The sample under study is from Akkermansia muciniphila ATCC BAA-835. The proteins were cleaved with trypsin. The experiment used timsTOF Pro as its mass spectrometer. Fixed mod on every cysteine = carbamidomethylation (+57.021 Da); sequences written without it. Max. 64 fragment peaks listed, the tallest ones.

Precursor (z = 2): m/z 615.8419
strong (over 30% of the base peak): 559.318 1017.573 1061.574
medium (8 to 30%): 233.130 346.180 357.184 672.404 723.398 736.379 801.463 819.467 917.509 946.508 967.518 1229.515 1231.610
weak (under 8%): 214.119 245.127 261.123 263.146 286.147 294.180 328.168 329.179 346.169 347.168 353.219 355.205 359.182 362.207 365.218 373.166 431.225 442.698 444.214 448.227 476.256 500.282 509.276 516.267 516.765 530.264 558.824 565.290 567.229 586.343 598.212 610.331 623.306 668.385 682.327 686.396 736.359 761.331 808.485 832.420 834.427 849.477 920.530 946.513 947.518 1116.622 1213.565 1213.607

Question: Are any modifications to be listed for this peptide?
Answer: Nope.

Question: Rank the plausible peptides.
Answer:
#1 NVPTFIPSLSR (prob. 99%)

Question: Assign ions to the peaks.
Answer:
mz,ion
559.318,y(5)
672.404,y(6)
819.467,y(7)
920.530,y(8)
1017.573,y(9)
1116.622,y(10)
558.824,y(10)++
214.119,b(2)
245.127,y(2)-NH3
801.463,y(7)-H2O
500.282,y(9)-H2O++
362.207,int. TFI

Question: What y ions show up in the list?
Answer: y5, y6, y7, y8, y9 and y10.

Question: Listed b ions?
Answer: b2.